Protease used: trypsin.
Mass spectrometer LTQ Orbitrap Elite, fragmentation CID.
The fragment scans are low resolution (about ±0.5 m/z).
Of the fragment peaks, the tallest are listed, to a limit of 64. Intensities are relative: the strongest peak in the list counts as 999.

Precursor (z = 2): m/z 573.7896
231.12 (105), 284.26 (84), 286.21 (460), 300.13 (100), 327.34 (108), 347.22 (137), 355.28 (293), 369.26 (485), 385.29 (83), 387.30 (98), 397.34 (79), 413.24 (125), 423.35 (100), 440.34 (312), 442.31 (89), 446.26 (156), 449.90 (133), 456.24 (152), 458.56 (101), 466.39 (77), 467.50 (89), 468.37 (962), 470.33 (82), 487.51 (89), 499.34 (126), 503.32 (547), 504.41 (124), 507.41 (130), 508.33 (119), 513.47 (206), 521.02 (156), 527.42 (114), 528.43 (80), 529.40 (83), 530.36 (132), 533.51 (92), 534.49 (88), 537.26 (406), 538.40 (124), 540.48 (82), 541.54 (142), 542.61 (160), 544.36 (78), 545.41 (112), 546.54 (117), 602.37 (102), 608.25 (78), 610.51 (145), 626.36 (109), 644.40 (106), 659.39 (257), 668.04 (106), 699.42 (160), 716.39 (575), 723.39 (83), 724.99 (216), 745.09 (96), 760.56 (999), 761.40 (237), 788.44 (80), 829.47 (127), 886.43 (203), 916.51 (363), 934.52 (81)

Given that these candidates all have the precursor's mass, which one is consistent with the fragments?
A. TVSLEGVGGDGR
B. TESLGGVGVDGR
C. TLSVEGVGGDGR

B
Matching b and y ions: 2 for A, 12 for B and 4 for C.

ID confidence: 0.99
Ions assigned: {"231.12": "b2", "300.13": "b3-H2O", "347.22": "y3", "413.24": "b4-H2O", "446.26": "y4", "470.33": "b5-H2O", "503.32": "y5", "504.41": "y5 isotope", "602.37": "y6", "626.36": "b7-H2O", "644.40": "b7", "659.39": "y7", "699.42": "y8-NH3", "716.39": "y8", "829.47": "y9", "916.51": "y10"}